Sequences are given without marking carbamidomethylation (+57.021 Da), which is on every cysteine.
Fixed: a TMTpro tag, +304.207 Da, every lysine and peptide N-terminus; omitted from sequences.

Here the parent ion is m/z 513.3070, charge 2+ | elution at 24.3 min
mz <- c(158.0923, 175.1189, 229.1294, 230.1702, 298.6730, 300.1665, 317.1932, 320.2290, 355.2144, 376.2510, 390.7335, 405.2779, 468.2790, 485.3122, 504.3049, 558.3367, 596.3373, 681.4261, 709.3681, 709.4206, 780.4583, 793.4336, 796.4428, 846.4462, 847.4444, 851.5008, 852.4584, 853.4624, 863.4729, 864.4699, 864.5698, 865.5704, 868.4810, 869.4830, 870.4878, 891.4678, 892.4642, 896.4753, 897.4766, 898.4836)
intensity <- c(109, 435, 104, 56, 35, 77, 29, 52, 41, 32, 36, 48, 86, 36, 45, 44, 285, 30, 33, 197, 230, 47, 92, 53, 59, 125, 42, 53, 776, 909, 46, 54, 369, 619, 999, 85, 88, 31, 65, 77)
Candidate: YAGIAAR
How sure: 0.98
Precursor neutral mass: 1024.599 Da; Termini: one end was not made by the enzyme; Order not fixed by the main ion series: A2-G3
Annotated peaks: 175.1189 = y1, 317.1932 = y3, 558.3367 = y6, 468.2790 = b1, 596.3373 = b3, 709.4206 = b4, 780.4583 = b5, 851.5008 = b6, 158.0923 = y1-NH3, 229.1294 = y2-NH3, 300.1665 = y3-NH3, 681.4261 = a4, 504.3049 = prec-H2O^2

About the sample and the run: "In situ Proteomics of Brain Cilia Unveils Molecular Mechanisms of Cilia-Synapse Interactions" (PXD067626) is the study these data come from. Taxon: Mus musculus. Sample conditions: extract: streptavidin-enriched biotinylated proteins; fraction: fraction 11. Digested with trypsin. Fragmentation was done with HCD.